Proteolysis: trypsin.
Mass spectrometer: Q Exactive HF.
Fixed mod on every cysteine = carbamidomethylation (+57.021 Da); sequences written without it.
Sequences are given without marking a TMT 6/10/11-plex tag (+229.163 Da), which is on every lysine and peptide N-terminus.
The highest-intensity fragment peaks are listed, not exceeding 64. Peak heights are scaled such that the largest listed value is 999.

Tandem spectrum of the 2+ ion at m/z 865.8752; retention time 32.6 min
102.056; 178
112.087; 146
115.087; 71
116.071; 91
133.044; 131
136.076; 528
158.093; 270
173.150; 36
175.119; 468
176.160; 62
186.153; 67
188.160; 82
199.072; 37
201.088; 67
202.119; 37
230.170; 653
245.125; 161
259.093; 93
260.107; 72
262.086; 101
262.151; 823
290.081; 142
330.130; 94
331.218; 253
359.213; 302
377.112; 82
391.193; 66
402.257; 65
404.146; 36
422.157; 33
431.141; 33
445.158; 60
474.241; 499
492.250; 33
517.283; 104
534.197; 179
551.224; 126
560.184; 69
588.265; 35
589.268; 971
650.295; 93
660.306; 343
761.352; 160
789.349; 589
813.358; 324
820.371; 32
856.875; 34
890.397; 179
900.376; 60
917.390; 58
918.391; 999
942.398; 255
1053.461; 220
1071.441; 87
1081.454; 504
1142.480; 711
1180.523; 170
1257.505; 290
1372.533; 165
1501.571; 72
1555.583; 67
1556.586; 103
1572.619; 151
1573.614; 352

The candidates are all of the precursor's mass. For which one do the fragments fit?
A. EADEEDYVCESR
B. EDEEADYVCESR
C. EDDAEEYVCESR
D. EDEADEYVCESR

C. Matched b and y ion counts: 11 for A, 13 for B, 19 for C and 15 for D.

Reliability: 99%
Annotated peaks: {"102.056": "immonium E", "112.087": "immonium R-NH3", "133.044": "immonium C(cam)", "136.076": "immonium Y", "158.093": "y1-NH3", "175.119": "y1", "201.088": "int AE", "230.170": "intact tag", "245.125": "y2-NH3", "259.093": "int EE", "260.107": "int VC", "262.086": "int CE-CO", "262.151": "y2", "290.081": "int CE", "330.130": "int AEE", "331.218": "a1", "359.213": "b1", "377.112": "int CES", "391.193": "y3", "404.146": "int EEY-H2O", "422.157": "int EEY", "431.141": "int DDAE", "445.158": "int DAEE", "474.241": "b2", "534.197": "y4-NH3", "551.224": "y4", "589.268": "b3", "650.295": "y5", "660.306": "b4", "761.352": "a5", "789.349": "b5", "813.358": "y6", "856.875": "parent-H2O++", "890.397": "a6", "900.376": "b6-H2O", "918.391": "b6", "942.398": "y7", "1053.461": "a7", "1071.441": "y8", "1081.454": "b7", "1142.480": "y9", "1180.523": "b8", "1257.505": "y10", "1372.533": "y11"}